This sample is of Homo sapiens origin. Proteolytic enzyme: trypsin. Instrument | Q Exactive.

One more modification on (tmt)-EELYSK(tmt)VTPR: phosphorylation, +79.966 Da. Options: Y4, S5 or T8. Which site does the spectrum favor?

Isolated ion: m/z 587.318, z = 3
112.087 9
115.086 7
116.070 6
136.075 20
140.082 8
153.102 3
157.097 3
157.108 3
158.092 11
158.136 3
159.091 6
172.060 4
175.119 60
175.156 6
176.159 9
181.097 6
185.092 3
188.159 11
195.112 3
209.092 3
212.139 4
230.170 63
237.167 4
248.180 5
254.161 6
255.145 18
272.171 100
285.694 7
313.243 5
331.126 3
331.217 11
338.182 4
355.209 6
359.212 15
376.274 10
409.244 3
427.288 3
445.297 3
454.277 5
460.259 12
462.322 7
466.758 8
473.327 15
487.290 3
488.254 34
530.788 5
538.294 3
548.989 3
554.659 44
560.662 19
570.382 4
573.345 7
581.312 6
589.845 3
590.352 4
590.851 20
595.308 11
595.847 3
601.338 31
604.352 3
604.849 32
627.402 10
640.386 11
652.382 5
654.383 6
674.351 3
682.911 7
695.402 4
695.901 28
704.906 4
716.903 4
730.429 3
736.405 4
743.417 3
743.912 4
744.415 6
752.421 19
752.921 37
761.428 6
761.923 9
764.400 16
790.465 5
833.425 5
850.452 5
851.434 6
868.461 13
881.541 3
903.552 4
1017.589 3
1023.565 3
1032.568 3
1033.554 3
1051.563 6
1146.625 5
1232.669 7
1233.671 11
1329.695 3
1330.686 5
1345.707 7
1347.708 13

The site is T8, that is, (tmt)-EELYSK(tmt)VT(ph)PR. Placement on T8 fits b6²⁺ at 604.849, b7²⁺ at 654.383 and b5 at 851.434; placement on S5 does not. The ion evidence from b6²⁺ at 604.849, b4 at 764.400 and b5 at 851.434 matches a modified T8 and not a modification on Y4.

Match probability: 0.99
Ions assigned: 112.087 (imm(R-NH3)), 136.075 (imm(Y)), 157.108 (y1-H2O), 158.092 (y1-NH3), 175.119 (y1), 230.170 (cleaved tag), 254.161 (y2-H2O), 255.145 (y2-NH3), 272.171 (y2), 331.217 (a1), 355.209 (y3-H3PO4), 359.212 (b1), 427.288 (SK(tmt)-H2O internal), 445.297 (SK(tmt) internal), 454.277 (y4-H3PO4), 460.259 (a2), 488.254 (b2), 554.659 (prec-H3PO4³⁺), 573.345 (a3), 581.312 (prec-H2O³⁺), 595.847 (b6-H2O²⁺), 601.338 (b3), 604.849 (b6²⁺), 652.382 (y9-H3PO4²⁺), 654.383 (b7²⁺), 695.901 (b8-H3PO4²⁺), 736.405 (a4), 764.400 (b4), 833.425 (b5-H2O), 851.434 (b5)